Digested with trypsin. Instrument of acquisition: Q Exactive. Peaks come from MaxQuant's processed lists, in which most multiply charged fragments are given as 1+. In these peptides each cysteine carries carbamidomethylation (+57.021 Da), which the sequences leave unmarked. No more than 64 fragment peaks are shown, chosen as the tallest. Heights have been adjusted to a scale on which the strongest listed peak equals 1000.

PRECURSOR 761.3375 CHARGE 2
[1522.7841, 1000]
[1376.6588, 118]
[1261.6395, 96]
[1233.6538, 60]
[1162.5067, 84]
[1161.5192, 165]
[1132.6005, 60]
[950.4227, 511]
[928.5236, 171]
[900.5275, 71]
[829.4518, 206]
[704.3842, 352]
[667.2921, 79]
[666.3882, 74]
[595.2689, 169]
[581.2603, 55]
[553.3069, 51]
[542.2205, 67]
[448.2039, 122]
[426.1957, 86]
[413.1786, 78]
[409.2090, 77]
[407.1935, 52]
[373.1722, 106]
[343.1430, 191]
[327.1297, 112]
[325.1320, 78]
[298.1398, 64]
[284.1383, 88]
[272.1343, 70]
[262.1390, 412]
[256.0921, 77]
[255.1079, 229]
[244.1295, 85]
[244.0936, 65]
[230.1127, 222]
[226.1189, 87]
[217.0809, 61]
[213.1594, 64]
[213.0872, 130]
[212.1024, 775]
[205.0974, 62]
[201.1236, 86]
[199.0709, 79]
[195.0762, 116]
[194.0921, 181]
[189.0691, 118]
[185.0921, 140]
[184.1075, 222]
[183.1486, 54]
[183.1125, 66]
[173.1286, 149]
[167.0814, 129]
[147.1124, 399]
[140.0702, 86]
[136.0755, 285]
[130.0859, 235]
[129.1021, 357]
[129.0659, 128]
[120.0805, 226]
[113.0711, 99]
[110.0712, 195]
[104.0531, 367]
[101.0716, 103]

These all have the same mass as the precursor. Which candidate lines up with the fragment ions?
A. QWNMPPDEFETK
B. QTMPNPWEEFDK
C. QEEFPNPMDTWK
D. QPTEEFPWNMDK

B

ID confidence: very high
Ion assignments:
147.1124	y1
262.1390	y2
409.2090	y3
667.2921	y5
950.4227	y7
1161.5192	y9
581.2603	y9 2+
230.1127	b2
129.1021	y1-H2O
130.0859	y1-NH3
244.1295	y2-H2O
212.1024	b2-H2O
213.0872	b2-NH3
343.1430	b3-H2O
101.0716	a1
413.1786	PWE internal
542.2205	PWEE internal
104.0531	imm M
120.0805	imm F